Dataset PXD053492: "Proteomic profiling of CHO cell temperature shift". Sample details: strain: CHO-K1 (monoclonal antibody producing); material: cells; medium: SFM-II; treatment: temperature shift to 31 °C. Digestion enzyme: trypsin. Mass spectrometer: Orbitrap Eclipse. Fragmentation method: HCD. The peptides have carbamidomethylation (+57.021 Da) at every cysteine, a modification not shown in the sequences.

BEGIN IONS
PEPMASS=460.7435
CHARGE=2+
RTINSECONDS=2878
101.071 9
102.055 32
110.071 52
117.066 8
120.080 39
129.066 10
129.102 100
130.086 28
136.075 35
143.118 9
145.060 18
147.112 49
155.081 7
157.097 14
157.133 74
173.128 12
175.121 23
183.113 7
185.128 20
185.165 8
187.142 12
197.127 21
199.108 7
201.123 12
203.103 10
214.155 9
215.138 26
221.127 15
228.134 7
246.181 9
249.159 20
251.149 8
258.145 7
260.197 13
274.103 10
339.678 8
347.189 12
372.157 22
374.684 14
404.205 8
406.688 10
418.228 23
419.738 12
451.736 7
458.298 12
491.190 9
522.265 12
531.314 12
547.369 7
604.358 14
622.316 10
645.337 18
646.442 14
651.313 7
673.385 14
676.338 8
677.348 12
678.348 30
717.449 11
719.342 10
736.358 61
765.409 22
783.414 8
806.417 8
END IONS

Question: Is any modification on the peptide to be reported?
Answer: Yes. What should be reported: oxidation on M3.

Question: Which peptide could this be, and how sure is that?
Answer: EIM(ox)IAAEK (confidence 90%)

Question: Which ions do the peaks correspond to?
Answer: a1 at 102.055, y1-H2O at 129.102, y1-NH3 at 130.086, y1 at 147.112, a2 at 215.138, y2-H2O at 258.145, y6^2+ at 339.678, y3 at 347.189, b3-H2O at 372.157, y4 at 418.228, prec-H2O^2+ at 451.736, y5 at 531.314, y6 at 678.348

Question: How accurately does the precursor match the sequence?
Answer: The m/z should be 460.7415 in theory, so the error is +4.3 ppm.

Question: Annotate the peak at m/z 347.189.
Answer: m/z 347.189, ion y3, the last 3 residues (AEK), charge 1+.